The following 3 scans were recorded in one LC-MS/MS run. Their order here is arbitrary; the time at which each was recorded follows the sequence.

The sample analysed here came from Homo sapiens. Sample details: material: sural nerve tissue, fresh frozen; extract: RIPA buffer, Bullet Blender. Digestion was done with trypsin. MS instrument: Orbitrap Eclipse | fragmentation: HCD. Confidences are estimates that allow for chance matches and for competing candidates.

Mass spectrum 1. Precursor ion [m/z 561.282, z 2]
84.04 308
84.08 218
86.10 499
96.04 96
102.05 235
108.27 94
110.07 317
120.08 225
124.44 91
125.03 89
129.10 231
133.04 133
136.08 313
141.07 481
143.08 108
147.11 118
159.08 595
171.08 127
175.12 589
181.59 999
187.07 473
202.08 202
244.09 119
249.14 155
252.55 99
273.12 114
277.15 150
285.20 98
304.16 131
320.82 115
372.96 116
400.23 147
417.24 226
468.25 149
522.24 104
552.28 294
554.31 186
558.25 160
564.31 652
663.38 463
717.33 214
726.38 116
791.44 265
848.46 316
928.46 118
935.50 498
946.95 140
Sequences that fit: {"GESGGAVFLER": 0.99}
Labelled peaks: 84.04 [immonium E-18], 86.10 [immonium L/I], 102.05 [immonium E], 120.08 [immonium F], 159.08 [a(2)], 175.12 [y(1)], 187.07 [b(2)], 202.08 [internal SGG], 273.12 [internal SGGA], 304.16 [y(2)], 417.24 [y(3)], 468.25 [y(9)^2+], 552.28 [p-18^2+], 558.25 [b(7)], 564.31 [y(4)], 663.38 [y(5)], 791.44 [y(7)], 848.46 [y(8)], 935.50 [y(9)]
Eluted at 52.5 min

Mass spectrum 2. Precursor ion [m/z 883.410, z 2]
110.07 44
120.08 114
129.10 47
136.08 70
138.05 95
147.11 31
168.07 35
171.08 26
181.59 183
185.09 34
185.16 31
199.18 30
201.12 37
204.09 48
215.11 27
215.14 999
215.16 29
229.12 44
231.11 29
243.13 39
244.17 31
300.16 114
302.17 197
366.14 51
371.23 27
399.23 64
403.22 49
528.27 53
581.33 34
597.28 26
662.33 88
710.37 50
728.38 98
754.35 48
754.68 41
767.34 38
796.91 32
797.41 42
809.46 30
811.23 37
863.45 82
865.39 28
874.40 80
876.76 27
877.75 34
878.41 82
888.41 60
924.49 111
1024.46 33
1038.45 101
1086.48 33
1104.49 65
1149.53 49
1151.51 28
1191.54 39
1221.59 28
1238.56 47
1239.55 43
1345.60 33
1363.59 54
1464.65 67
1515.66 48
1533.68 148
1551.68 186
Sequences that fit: {"ADLVESLC(+57.02)SESTATSPV": 0.99}
Labelled peaks: 185.09 [internal SP], 201.12 [internal SL], 215.14 [y(2)], 229.12 [internal DL], 300.16 [b(3)], 302.17 [y(3)], 371.23 [a(4)], 399.23 [b(4)], 403.22 [y(4)], 528.27 [b(5)], 597.28 [b(6)-18], 662.33 [y(7)], 710.37 [b(7)-18], 728.38 [b(7)], 874.40 [p-18^2+], 878.41 [y(9)], 888.41 [b(8)], 1038.45 [y(10)], 1086.48 [b(10)-18], 1104.49 [b(10)], 1151.51 [y(11)], 1191.54 [b(11)], 1238.56 [y(12)], 1345.60 [b(13)-18], 1363.59 [b(13)], 1464.65 [b(14)], 1533.68 [b(15)-18], 1551.68 [b(15)]
Eluted at 102.6 min

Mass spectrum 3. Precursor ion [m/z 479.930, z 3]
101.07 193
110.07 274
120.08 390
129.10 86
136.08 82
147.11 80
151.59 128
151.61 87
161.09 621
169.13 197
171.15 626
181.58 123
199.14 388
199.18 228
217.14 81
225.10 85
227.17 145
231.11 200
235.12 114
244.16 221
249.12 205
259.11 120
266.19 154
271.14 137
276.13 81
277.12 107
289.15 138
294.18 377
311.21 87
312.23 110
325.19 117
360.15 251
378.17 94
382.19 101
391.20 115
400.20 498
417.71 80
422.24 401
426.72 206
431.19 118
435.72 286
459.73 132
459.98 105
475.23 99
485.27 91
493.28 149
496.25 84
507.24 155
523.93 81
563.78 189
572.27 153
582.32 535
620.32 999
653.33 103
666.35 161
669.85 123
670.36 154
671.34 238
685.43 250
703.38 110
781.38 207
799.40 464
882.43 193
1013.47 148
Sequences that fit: {"VVLLMTDGIDHPK": 0.99}
Labelled peaks: 110.07 [immonium H], 129.10 [y(1)-18], 147.11 [y(1)], 171.15 [a(2)], 199.14 [b(2)], 244.16 [y(2)], 312.23 [b(3)], 382.19 [y(7)-18^2+], 391.20 [y(7)^2+], 496.25 [y(4)], 507.24 [y(9)^2+], 563.78 [y(10)^2+], 620.32 [y(11)^2+], 666.35 [y(6)], 669.85 [y(12)^2+], 670.36 [y(12)^2+ isotope], 781.38 [y(7)], 882.43 [y(8)], 1013.47 [y(9)]
Eluted at 67.8 min